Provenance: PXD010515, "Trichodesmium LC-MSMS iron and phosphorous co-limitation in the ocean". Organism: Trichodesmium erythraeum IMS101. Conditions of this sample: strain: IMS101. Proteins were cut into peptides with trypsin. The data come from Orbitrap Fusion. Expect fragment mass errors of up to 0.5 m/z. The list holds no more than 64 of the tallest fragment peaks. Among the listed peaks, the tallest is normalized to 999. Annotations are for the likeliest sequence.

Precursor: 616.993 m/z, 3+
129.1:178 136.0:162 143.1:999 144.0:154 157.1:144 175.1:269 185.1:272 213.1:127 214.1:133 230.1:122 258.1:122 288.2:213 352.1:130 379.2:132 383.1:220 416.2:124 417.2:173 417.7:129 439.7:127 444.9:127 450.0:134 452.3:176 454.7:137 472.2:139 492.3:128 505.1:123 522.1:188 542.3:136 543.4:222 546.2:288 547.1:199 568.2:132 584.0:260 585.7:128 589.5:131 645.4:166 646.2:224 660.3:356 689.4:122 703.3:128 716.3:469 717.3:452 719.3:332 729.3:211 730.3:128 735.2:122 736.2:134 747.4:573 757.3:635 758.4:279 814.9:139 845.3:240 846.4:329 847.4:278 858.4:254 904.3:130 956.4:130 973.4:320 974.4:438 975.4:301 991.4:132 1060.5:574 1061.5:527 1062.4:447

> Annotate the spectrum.
y1+ at 175.1; y3+ at 416.2; y6+ at 757.3; y6++ at 379.2; y7+ at 858.4; b3+ at 383.1; b4+ at 546.2; b6+ at 747.4; b8+ at 991.4; y1-H2O+ at 157.1; b6-H2O+ at 729.3; b8-H2O+ at 973.4; a1+ at 129.1; a6+ at 719.3; y5+ or b5+ at 660.3; Imm-Y at 136.0; y6+ M+1 at 758.4

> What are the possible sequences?
- RLLYNSPM[Oxidation]TPEDLKR 0.99

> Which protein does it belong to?
Uncharacterized protein (Tery_4459, Q10WC8), residues 143 to 157.